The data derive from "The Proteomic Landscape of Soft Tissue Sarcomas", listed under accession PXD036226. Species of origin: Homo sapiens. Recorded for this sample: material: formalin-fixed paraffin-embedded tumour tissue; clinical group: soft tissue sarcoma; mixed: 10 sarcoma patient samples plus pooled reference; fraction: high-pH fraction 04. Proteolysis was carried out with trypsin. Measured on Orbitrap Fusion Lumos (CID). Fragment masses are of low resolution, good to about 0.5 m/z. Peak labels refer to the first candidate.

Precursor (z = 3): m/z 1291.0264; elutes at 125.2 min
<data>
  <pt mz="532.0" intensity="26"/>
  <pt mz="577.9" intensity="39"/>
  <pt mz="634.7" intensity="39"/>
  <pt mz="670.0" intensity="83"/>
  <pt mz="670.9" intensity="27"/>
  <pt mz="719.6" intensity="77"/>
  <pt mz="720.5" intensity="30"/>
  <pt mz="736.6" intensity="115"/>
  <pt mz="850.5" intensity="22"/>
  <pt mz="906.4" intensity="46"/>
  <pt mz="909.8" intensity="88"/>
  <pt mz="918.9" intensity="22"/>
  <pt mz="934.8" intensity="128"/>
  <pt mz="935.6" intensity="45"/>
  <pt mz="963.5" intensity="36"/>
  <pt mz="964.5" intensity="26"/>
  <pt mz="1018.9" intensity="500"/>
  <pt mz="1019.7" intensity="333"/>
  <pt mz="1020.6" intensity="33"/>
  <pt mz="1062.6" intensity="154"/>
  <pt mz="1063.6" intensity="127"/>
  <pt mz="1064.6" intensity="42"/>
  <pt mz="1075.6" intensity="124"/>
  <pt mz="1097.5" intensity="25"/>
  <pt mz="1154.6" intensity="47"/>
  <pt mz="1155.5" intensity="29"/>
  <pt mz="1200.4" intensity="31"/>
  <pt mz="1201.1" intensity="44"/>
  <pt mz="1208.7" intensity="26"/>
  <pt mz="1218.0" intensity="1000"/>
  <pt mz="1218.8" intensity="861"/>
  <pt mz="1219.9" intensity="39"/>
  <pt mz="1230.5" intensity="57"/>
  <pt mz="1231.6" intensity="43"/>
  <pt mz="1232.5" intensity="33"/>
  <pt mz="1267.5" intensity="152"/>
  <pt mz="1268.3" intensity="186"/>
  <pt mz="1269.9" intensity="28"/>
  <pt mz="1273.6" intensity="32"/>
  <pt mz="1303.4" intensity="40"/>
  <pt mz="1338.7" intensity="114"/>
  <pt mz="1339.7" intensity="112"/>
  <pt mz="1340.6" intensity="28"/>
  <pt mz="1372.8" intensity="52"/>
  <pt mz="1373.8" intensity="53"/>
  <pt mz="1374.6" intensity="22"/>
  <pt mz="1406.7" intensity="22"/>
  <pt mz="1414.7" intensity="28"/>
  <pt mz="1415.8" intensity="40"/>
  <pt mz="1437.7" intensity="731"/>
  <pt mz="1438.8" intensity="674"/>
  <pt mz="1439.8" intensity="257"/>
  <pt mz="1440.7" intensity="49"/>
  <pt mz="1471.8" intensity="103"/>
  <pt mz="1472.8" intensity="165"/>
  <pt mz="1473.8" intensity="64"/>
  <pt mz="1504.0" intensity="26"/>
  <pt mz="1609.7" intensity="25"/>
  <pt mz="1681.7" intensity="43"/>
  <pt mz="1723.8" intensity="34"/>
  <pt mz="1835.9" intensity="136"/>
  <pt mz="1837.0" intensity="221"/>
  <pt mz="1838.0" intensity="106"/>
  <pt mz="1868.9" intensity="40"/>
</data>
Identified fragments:
y10 1062.6
y10(2+) 532.0
y14 1414.7
y15 +G 1471.8
y15(2+) 736.6
y19(2+) 934.8
y21(2+) +PA 1018.9
y25(2+) 1218.0
b7 1097.5
b8 +G 1154.6
b10 +LA 1338.7
b10(2+) 670.0
b11 +V 1437.7
b15 1835.9
y8-18 850.5
y25-18(2+) 1208.7
y26(2+) or b9 1267.5
y10 M+1 1063.6
b8 M+1 1155.5
b10 M+1 1339.7
b11 M+1 1438.8
Proposed sequence: [TMT6plex]-NLNYDTFGLAVPSTLPAGPEIGPSPAPPYGLFVGGR
Estimated confidence: 90%
Competing matches: n/a
Explained intensity: 54%
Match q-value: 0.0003
Source protein: Aldehyde dehydrogenase family 16 member A1 (ALDH16A1, Q8IZ83)
Location: 500-535
Neutral mass: 3870.057 Da
Order taken from the database: N1-F7, L9-A10, P12-L15, P16-A17, G18-I21, P23-A26, P27-R36